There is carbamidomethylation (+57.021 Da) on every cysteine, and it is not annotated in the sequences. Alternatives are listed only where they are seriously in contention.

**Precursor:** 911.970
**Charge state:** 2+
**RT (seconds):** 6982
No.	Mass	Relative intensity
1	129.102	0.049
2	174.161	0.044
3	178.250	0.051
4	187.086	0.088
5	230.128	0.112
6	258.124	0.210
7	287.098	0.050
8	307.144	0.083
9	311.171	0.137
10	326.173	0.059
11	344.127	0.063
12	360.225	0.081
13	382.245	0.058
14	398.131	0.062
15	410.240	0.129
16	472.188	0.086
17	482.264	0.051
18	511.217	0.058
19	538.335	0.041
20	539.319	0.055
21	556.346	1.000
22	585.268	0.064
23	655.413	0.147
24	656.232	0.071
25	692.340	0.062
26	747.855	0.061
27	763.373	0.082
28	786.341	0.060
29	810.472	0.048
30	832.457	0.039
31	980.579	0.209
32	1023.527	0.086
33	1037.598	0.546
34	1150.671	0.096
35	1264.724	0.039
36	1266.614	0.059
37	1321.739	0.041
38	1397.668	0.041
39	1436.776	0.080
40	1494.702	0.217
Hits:
1. AWEN[+0.9840]GNIGPEVVPVNVK [0.98]
Formula: C82H127N21O26; Theoretical neutral mass: 1821.9261 Da; Backbone bonds with an ion: 10 of 16; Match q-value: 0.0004; Species: Caenorhabditis elegans; Residues the ladder does not order: A1-W2, P9-V11, P13-V14, N15-K17
Fragment assignments: 556.346 y5; 1037.598 y10; 258.124 b2; 980.579 y9; 655.413 y6; 311.171 int(PVN); 410.240 int(VPVN); 230.128 a2; 1150.671 y11; 360.225 y3; 1436.776 y14; 656.232 b6-NH3; 786.341 b7; 326.173 int(PEV); 539.319 y5-NH3; 287.098 int(N[+0.9840]GN); 129.102 y1-H2O; 1321.739 y13; 1264.724 y12

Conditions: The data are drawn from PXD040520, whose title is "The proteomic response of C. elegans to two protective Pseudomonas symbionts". The sample comes from Caenorhabditis elegans. Sample details: material: whole body; genotype: wild type; treatment: Escherichia coli OP50 (control); time: 12 h post L4 (young adult); medium: peptone-free medium plates. Digest: trypsin. Recorded with HCD fragmentation (instrument: Orbitrap Fusion Lumos).